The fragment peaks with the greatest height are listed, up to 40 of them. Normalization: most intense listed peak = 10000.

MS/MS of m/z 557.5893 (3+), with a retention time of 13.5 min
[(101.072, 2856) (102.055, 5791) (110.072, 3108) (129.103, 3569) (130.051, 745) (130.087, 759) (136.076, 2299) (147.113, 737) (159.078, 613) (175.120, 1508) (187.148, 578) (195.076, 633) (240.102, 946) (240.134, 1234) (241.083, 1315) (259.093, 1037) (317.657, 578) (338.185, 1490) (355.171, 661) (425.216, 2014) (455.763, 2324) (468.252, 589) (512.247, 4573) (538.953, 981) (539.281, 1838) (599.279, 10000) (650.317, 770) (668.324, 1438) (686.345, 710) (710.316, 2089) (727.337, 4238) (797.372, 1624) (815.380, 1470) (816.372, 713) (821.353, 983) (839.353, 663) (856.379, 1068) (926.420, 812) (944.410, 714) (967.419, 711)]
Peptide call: EKLDAEEEQSSSYR - 99%
Modifications: none | Precursor error: +1.8 ppm | Bond coverage: 8 of 13 | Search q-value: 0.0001 | Neutral mass: 1669.746 Da | Stretches of unproven order: E1-E6
Peak labels: 101.072 [Imm-Q]; 102.055 [a1+]; 136.076 [Imm-Y]; 175.120 [y1+]; 240.134 [b2-H2O+]; 241.083 [internal-EE-H2O]; 259.093 [internal-EE]; 338.185 [y2+]; 355.171 [y6-H2O++]; 425.216 [y3+]; 468.252 [b4-H2O+]; 512.247 [y4+]; 539.281 [b5-H2O+]; 599.279 [y5+]; 668.324 [b6-H2O+]; 686.345 [b6+]; 710.316 [y6-NH3+]; 727.337 [y6+]; 797.372 [b7-H2O+]; 815.380 [b7+]; 839.353 [y7-NH3+]; 856.379 [y7+]; 926.420 [b8-H2O+]; 944.410 [b8+]; 967.419 [y8-H2O+]

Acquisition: The material is from Saccharomyces cerevisiae. Experimental condition: material: mitochondria; method: Orbitrap Exploris 480, DDA positive mode. Protease for the digest: trypsin.